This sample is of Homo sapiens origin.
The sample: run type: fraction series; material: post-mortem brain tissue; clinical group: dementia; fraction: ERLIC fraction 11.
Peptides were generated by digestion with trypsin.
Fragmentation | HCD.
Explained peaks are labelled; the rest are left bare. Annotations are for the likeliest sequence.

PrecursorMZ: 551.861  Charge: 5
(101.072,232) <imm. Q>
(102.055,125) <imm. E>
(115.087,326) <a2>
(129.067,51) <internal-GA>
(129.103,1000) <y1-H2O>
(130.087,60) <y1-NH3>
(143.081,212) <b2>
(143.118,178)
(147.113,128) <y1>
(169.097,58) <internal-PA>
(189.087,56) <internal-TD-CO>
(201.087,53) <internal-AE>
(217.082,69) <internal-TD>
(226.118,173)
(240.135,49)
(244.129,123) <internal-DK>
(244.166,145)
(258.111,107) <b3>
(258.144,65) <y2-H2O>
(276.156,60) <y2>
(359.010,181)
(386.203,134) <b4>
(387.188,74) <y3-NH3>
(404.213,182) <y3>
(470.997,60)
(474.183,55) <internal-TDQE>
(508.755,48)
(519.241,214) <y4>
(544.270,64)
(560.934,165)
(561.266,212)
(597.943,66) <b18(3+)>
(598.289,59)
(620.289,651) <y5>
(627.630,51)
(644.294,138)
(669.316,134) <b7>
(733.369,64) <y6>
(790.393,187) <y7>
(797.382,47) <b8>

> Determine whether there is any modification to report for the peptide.
No, nothing to report.

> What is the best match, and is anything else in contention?
AADKPADQGAEKHEGTGQSSGITDQEK
Est. probability: 99%
Could also be: nothing close

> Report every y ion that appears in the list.
y1, y2, y3, y4, y5, y6 and y7.

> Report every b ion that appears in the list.
b2, b3, b4, b7, b8 and b18.

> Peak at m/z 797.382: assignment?
m/z 797.382 is b8: the first 8 residues (AADKPADQ), charge 1+.

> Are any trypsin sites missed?
1, after K12.